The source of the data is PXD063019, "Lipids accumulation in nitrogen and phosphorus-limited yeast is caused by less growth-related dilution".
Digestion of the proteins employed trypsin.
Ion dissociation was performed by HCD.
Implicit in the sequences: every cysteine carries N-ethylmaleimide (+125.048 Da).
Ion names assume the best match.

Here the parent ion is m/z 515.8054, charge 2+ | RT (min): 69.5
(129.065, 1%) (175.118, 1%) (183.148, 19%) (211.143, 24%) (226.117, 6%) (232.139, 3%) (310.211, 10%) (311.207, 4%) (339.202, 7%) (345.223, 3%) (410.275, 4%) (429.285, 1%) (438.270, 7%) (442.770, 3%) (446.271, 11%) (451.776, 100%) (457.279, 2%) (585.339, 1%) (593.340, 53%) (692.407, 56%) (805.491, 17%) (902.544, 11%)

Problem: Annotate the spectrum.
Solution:
m/z 175.118: y1 +R
m/z 232.139: y2 +G
m/z 345.223: y3 +L
m/z 446.271: y4 +T
m/z 593.340: y5 +F
m/z 692.407: y6 +V
m/z 805.491: y7 +L
m/z 902.544: y8 +P
m/z 451.776: y8^2
m/z 129.065: b2 +GA
m/z 226.117: b3 +P
m/z 339.202: b4 +L
m/z 438.270: b5 +V
m/z 585.339: b6 +F
m/z 442.770: y8-18^2
m/z 311.207: a4
m/z 410.275: a5
m/z 183.148: internal PL-28
m/z 211.143: internal PL
m/z 310.211: internal PLV
m/z 457.279: internal PLVF

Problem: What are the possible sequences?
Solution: GAPLVFTLGR - 0.99